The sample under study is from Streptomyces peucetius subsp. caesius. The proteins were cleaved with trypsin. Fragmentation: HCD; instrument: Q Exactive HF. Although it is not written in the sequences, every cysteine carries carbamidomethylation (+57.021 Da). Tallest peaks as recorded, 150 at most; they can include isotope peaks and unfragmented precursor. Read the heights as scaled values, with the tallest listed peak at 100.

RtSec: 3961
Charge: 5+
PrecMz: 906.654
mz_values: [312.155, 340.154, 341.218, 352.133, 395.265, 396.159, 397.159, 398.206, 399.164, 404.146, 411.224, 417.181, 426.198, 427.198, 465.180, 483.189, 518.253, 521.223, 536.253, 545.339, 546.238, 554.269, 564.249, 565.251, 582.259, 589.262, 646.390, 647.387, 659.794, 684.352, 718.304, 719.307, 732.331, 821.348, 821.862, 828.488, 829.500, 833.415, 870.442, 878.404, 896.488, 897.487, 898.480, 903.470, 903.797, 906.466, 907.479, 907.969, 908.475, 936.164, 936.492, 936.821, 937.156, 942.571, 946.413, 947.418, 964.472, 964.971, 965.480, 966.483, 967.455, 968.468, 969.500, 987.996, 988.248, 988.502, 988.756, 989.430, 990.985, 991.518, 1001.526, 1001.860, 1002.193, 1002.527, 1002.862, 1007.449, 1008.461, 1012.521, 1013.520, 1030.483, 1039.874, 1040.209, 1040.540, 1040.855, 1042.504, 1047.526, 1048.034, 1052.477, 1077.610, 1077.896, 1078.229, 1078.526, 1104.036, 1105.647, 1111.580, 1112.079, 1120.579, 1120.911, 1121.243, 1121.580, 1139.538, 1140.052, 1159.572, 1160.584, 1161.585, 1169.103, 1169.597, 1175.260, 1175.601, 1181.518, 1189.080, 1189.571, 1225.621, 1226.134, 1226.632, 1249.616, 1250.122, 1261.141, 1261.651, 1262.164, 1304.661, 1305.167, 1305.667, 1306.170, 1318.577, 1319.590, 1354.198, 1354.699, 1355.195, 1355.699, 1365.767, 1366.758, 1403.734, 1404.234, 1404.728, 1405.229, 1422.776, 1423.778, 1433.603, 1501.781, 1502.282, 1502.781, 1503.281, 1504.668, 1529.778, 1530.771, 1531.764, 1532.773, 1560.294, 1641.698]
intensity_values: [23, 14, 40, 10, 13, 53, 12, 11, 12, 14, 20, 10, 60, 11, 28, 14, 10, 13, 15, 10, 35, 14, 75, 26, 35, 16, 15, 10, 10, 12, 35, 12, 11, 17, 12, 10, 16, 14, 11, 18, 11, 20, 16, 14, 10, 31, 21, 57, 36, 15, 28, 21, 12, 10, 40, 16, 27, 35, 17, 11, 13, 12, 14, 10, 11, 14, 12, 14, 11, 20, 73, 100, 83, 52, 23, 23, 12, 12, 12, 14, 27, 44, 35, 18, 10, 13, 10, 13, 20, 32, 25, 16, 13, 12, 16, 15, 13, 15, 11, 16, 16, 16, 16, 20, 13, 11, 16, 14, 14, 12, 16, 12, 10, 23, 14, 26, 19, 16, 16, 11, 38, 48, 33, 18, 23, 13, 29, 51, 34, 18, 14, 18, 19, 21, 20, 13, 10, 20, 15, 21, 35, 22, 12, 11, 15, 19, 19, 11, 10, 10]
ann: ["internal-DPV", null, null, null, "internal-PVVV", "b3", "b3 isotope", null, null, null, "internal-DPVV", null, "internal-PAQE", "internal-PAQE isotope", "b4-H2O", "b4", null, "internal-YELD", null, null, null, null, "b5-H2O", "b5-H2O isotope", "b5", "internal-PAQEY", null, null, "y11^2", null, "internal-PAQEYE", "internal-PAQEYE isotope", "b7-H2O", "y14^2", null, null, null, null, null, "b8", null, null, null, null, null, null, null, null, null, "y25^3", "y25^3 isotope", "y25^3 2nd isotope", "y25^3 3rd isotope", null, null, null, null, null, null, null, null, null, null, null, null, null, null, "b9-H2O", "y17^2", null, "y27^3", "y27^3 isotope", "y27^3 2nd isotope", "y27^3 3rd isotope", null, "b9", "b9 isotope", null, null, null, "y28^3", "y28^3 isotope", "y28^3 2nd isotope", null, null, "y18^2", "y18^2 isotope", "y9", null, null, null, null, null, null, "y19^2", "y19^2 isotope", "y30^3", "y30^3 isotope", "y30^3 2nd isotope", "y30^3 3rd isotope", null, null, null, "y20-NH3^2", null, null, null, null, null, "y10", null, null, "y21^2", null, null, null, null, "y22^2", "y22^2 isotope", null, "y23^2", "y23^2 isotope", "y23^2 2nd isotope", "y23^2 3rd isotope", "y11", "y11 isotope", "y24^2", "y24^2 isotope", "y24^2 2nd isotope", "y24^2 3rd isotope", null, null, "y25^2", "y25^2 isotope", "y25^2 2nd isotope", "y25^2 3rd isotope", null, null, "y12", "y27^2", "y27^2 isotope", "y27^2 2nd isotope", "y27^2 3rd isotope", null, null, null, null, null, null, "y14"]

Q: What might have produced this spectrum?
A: M[Oxidation]TFSVPAQEYELDPVVVSALDKLLILHADHEQNCSTSTVR, probability 99%

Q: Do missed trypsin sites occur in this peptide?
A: 1, located after K22.

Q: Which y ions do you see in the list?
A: y9, y10, y11, y12, y14, y17, y18, y19, y21, y22, y23, y24, y25, y27, y28 and y30.

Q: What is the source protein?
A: Citrate synthase (OGH68_12335, A0ABY6I8L1), residues 201 to 240.